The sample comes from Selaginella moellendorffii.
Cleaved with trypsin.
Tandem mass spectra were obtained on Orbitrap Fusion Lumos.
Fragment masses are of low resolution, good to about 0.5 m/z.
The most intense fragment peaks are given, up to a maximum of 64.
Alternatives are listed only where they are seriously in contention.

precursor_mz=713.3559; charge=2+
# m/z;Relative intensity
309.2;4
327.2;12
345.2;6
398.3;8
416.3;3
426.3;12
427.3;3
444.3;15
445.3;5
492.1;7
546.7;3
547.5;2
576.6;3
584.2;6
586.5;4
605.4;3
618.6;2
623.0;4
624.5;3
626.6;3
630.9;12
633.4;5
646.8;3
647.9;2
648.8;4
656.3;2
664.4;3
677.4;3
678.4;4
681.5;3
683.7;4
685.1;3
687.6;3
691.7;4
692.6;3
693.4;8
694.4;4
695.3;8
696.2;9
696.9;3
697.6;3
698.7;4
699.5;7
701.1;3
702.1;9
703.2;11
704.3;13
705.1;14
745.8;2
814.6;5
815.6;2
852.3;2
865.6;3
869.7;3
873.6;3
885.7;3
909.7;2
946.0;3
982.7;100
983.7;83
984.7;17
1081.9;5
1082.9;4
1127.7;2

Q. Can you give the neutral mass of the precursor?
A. Computed: 1424.697 Da. Method: (m/z − 1.00728) × 2.

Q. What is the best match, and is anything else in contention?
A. ESQVPAVEFTYR
Probability: 99%

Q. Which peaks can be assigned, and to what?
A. y4 586.5, y6 +VE 814.6, y7 +A 885.7, y8 +P 982.7, b3 +ESQ 345.2, b4 +V 444.3, b3-H2O 327.2, b4-H2O 426.3, b7-H2O 693.4, a4 416.3, prec-H2O++ 704.3, b4 isotope 445.3, y6 isotope 815.6

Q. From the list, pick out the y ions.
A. y4, y6, y7 and y8.

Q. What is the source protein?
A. Aldose 1-epimerase (SELMODRAFT_230384, D8R045), residues 127 to 138.